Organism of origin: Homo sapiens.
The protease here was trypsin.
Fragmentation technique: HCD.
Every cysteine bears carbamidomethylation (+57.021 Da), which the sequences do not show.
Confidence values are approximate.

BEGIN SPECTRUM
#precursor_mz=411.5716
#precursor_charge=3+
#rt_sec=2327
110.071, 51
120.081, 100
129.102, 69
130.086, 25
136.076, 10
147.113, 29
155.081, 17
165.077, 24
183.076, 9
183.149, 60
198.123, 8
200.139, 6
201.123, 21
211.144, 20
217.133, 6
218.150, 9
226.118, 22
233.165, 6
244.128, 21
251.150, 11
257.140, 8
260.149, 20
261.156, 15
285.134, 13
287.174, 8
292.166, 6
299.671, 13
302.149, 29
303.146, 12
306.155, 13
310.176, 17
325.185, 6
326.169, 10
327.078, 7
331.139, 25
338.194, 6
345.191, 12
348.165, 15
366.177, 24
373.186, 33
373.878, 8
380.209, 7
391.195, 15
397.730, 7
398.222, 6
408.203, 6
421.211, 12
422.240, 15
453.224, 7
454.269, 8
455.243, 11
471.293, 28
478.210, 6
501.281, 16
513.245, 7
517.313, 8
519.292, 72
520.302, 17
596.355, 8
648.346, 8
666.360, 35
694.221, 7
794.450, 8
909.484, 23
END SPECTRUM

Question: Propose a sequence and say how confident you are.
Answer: IPLN(deam)KFPGFAK
Probability correct: 0.99

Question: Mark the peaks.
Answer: 120.081 (Imm-F), 129.102 (y1-H2O), 130.086 (y1-NH3), 147.113 (y1), 183.149 (a2), 200.139 (y2-H2O), 201.123 (y2-NH3), 211.144 (b2), 218.150 (y2), 260.149 (y5(2+)), 302.149 (internal FPG), 326.169 (internal PLN(deam)), 373.186 (internal PGFA), 373.878 (y10(3+)), 391.195 (internal N(deam)KF), 397.730 (y7(2+)), 422.240 (y4), 455.243 (y8(2+)), 519.292 (y5), 666.360 (y6), 794.450 (y7), 909.484 (y8)